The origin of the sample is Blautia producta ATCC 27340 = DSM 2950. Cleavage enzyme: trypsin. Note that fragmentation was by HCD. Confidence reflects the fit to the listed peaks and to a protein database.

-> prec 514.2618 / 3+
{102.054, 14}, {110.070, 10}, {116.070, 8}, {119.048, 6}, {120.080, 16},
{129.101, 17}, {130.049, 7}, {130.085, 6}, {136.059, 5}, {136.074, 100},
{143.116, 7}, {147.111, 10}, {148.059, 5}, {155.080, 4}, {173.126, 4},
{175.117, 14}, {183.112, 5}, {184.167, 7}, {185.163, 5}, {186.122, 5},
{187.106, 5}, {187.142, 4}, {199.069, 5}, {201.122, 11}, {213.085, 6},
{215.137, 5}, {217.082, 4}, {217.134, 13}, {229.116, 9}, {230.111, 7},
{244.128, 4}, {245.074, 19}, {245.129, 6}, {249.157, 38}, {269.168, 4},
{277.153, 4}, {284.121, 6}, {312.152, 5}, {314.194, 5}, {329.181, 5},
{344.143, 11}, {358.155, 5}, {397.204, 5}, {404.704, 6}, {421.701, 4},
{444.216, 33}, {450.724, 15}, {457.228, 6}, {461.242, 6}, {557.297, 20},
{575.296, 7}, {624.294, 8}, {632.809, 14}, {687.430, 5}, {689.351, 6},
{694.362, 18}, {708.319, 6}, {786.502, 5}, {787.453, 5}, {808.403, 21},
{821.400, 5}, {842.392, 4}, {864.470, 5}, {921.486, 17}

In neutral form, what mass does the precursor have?
1539.764 Da, from (m/z − 1.00728) × 3.

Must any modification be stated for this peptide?
No.

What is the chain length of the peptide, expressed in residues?
Length: 13 residues.

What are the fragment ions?
175.12 -> y1 | 444.22 -> y4 | 557.30 -> y5 | 694.36 -> y6 | 808.40 -> y7 | 404.70 -> y7(2+) | 921.49 -> y8 | 461.24 -> y8(2+) | 575.30 -> y10(2+) | 632.81 -> y11(2+) | 689.35 -> y12(2+) | 277.15 -> b2 | 624.29 -> y11-NH3(2+) | 249.16 -> a2 | 155.08 -> GP internal | 201.12 -> LD-CO internal | 213.09 -> PD internal | 217.08 -> DE-CO internal | 229.12 -> LD internal | 245.07 -> DE internal | 344.14 -> DEV internal | 358.16 -> LDE internal | 457.23 -> LDEV internal | 102.05 -> imm. E | 110.07 -> imm. H | 136.07 -> imm. Y

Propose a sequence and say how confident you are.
{"YLDEVLNHIGPDR": "secure"}

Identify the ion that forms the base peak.
m/z 136.074 is imm. Y: the immonium ion of tyrosine.